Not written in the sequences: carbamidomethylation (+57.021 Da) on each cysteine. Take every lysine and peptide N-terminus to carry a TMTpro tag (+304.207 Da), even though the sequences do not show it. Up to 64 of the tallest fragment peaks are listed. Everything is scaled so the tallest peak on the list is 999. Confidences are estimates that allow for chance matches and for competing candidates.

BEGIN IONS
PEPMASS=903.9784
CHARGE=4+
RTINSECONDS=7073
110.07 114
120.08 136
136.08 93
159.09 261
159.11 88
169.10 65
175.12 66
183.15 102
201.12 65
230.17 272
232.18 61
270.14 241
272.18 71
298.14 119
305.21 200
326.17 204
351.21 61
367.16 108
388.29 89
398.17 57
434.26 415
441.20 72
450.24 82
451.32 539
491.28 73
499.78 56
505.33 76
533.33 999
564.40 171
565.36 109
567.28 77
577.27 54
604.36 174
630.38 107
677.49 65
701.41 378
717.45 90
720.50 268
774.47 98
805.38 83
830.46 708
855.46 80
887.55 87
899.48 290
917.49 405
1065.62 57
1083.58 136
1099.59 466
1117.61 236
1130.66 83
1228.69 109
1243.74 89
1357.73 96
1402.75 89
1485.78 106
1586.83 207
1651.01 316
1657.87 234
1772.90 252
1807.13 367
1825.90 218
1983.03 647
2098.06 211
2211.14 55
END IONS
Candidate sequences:
#1 EVPAESVTVWIDPLDATQEYTEDLRK [0.98]
Molecular formula: C149[13C]14H256N34[15N]4O53 | Calculated mass: 3611.8856 Da | Precursor mass error: -0.3 ppm | Bonds covered: 19 of 25 | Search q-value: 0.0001 | Source protein: Golgi-resident adenosine 3',5'-bisphosphate 3'-phosphatase (Bpnt2, Q80V26) | Protein positions: 161-186 | Observed mass: 3611.884 Da | Residues the ladder does not order: V7-T8, V9-W10, P13-L14, T21-D23, L24-R25
Assigned peaks: 136.08 [immonium Y], 159.09 [immonium W], 169.10 [PA internal], 201.12 [VT internal], 298.14 [PAE internal], 305.21 [intact tag], 326.17 [IDP internal], 434.26 [b1], 441.20 [DPLD internal], 451.32 [y1], 505.33 [a2], 533.33 [b2], 630.38 [b3], 701.41 [b4], 720.50 [y3], 830.46 [b5], 899.48 [y20^3], 917.49 [b6], 1065.62 [y6], 1099.59 [b8-H2O], 1117.61 [b8], 1228.69 [y7], 1357.73 [y8], 1402.75 [b10], 1485.78 [y9], 1586.83 [y10], 1657.87 [y11], 1772.90 [y12], 1983.03 [y14], 2098.06 [y15], 2211.14 [y16]
Probably co-isolated: EGLLGLQNLLK (2+, m/z 903.57): 491.28 [b2], 564.40 [y2], 604.36 [b3], 677.49 [y3], 717.45 [b4], 774.47 [b5], 887.55 [b6]

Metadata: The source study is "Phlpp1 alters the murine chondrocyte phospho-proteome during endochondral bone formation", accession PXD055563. The sample was taken from Mus musculus. Sample details: material: chondrocytes; extract: total protein (unenriched); fraction: 08. Protein digestion was performed with trypsin. Mass spectrometer used: Orbitrap Fusion Lumos.